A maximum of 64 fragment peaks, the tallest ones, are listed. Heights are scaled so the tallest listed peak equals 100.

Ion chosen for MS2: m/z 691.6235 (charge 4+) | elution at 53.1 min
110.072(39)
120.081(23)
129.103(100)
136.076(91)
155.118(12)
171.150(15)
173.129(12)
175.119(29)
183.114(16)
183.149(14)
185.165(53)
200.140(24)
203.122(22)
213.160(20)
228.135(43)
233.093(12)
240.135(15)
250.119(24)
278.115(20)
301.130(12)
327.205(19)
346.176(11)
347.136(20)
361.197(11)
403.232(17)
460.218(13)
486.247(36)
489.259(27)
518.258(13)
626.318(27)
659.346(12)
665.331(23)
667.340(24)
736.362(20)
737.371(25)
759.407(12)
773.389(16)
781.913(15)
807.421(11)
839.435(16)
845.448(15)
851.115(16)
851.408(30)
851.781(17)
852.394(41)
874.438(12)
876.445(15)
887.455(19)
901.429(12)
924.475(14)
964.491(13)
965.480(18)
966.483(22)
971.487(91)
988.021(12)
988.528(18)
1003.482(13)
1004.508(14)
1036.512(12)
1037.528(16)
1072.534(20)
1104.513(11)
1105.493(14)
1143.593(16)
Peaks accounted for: 110.072 (immonium H); 120.081 (immonium F); 136.076 (immonium Y); 175.119 (y1); 185.165 (a2); 213.160 (b2); 327.205 (b3); 346.176 (internal PTF); 361.197 (y2); 486.247 (y7^2); 489.259 (y3); 626.318 (y4); 773.389 (y5); 851.115 (y21^3); 874.438 (y6); 971.487 (y7); 988.021 (y16^2); 988.528 (y16^2 13C); 1072.534 (y8)
Peptide: VINYSIVKGLKYNQATPTFHQWR
Confidence: 0.99
Mods: none | Calculated monoisotopic mass: 2762.4657 Da | Mass error: -0.3 ppm | Protein match: Ena/VASP-like protein (EVL, Q9UI08) | Order not shown by the fragments: V1-I2, Y4-V7, K8-A15

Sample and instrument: The sample derives from Homo sapiens. Fragmentation method: HCD.